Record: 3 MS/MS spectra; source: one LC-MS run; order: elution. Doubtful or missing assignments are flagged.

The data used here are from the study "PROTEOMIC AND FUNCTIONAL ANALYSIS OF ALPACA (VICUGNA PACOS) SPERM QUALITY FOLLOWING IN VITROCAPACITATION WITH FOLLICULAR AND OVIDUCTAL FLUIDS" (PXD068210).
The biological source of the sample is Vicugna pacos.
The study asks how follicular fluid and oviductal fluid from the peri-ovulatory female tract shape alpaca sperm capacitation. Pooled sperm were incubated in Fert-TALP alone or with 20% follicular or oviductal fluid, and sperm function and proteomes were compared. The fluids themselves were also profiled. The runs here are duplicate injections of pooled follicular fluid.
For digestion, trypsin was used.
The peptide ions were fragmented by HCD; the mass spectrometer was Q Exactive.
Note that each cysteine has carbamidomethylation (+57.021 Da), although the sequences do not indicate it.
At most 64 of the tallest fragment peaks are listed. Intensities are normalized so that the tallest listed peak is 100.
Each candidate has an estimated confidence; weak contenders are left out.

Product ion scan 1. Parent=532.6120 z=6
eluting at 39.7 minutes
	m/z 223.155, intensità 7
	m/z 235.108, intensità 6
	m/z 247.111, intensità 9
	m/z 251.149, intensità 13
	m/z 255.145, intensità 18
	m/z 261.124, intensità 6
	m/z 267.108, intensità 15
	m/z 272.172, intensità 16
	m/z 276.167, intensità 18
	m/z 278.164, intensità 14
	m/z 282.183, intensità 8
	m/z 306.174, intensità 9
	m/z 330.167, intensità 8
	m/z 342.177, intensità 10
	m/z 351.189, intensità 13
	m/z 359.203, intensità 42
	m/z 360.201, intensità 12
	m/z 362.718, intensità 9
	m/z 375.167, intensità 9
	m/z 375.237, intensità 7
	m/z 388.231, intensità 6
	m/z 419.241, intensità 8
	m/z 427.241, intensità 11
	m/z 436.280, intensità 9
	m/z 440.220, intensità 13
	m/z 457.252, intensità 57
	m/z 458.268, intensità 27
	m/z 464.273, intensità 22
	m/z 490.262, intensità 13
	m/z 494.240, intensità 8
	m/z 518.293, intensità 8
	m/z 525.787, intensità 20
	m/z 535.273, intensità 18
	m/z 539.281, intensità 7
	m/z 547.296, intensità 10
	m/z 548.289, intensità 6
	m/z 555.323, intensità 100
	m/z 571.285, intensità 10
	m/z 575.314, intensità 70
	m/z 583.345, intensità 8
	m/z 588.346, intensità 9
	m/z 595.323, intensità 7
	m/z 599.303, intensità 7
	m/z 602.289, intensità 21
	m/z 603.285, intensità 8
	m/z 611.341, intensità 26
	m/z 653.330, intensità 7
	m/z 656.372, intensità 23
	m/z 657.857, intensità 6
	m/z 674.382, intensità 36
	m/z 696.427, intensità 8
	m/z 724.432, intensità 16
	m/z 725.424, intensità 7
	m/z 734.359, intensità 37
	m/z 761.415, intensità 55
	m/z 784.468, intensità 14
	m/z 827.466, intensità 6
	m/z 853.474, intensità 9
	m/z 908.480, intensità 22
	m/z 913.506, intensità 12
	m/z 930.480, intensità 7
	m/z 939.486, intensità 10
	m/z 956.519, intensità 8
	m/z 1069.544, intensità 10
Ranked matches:
- MSCAEDYLSLVLNRLCVLHEKTPVSPR picked at isotope +3 (confidence 85%)
Chemical formula: C137H227N39O42S3; Explained intensity: 34%; Measured neutral mass: 3189.628 Da (M+3 peak)
Fragment ions: y2 +PR 272.172, y3 +S 359.203, y4 +V 458.268, y5 +P 555.323, y5(2+) 278.164, y6 +T 656.372, y7 +K 784.468, y8 +E 913.506, y8(2+) 457.252, y9(2+) +H 525.787, y2-17 255.145, y3-17 342.177

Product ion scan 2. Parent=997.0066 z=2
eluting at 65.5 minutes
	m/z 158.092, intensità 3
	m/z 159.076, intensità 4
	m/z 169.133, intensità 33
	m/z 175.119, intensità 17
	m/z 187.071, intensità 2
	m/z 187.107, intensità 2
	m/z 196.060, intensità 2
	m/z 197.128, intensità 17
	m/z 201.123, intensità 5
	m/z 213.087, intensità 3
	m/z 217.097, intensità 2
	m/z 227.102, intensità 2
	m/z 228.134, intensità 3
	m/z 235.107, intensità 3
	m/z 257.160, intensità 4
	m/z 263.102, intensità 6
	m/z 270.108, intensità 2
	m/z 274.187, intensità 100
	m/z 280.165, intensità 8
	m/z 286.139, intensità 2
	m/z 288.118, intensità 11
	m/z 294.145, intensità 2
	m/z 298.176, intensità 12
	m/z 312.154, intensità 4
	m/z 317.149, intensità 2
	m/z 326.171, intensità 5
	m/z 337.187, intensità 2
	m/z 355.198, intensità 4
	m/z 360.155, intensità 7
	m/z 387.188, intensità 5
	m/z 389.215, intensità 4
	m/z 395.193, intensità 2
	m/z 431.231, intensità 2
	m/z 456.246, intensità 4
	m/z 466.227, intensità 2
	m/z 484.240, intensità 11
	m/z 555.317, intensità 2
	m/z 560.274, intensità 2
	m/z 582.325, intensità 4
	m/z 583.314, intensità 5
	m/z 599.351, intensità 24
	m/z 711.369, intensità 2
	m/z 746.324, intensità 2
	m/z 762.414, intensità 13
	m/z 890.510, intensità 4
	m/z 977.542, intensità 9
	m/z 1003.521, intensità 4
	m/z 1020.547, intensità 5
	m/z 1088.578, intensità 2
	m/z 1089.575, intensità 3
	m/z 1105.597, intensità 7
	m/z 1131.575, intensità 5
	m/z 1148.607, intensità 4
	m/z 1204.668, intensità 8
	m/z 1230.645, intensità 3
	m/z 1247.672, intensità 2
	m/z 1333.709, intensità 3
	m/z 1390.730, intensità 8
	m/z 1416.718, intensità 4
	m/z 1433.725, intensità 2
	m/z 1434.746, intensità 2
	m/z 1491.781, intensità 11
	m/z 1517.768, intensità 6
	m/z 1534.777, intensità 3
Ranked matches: unidentified
Measured neutral mass: 1991.999 Da

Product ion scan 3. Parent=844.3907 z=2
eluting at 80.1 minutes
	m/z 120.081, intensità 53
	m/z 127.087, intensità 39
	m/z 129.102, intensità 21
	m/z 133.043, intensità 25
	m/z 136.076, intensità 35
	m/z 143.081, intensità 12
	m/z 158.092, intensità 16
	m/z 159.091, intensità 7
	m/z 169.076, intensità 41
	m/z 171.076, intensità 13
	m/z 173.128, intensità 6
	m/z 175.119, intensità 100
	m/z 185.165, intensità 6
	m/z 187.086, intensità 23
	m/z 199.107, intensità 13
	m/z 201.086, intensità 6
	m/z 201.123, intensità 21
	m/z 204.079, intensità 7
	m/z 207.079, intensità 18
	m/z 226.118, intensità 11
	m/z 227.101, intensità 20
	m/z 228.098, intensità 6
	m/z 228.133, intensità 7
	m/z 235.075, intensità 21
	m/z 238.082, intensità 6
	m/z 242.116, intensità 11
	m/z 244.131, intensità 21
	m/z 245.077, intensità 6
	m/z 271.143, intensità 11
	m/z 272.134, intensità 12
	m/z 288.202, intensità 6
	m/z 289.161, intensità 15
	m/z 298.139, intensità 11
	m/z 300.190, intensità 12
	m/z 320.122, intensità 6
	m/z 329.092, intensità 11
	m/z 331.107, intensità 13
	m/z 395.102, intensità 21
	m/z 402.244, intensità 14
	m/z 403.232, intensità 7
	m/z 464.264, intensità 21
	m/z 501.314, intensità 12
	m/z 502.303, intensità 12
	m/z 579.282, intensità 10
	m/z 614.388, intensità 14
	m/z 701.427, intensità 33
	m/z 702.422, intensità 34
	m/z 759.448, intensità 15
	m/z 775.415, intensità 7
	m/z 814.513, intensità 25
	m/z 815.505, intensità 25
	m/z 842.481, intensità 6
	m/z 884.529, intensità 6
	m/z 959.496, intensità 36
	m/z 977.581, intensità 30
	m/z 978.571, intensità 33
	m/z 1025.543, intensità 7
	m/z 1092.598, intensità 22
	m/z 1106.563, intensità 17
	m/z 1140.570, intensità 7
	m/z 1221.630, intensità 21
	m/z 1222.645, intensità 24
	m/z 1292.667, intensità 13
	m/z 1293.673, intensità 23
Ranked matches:
- M(ox)SCAEDYLSLVLN(deam)R (confidence 65%)
Measured neutral mass: 1686.767 Da
Fragment ions: y1 +R 175.119, y3 +LN(deam) 403.232, y4 +V 502.303, y6 +SL 702.422, y7 +L 815.505, y8 +Y 978.571, y10 +ED 1222.645, y11 +A 1293.673, b2 +M(ox)S 235.075, b3 +C 395.102, y1-17 158.092, b2-64 171.076, b3-64 331.107, a2 207.079, imm. C(cam) 133.043, imm. Y 136.076